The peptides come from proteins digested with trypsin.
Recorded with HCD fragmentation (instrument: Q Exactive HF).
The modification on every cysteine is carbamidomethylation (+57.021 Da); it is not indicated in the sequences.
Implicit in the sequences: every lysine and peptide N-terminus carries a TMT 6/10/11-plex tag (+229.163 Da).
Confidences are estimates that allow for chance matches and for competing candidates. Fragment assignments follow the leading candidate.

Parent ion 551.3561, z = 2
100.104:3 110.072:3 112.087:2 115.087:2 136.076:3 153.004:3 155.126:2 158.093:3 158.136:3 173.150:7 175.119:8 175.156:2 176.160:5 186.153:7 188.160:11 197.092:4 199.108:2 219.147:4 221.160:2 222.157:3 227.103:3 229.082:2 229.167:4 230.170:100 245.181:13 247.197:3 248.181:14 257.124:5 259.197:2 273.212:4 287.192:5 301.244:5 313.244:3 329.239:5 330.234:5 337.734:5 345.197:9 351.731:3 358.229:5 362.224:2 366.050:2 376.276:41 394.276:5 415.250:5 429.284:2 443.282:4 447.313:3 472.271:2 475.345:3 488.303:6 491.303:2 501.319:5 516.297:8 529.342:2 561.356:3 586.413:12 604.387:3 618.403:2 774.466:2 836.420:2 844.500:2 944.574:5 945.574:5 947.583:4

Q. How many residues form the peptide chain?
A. 7 residues in total.

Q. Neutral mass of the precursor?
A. First m/z − 1.00728, then × 2: 1100.698 Da.

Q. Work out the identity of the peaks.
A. 376.276 y1, 586.413 y3, 287.192 b1, 358.229 b2, 415.250 b3, 516.297 b4, 259.197 a1, 330.234 a2, 488.303 a4, 230.170 whole tag

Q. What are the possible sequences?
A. GAGTPLK 90%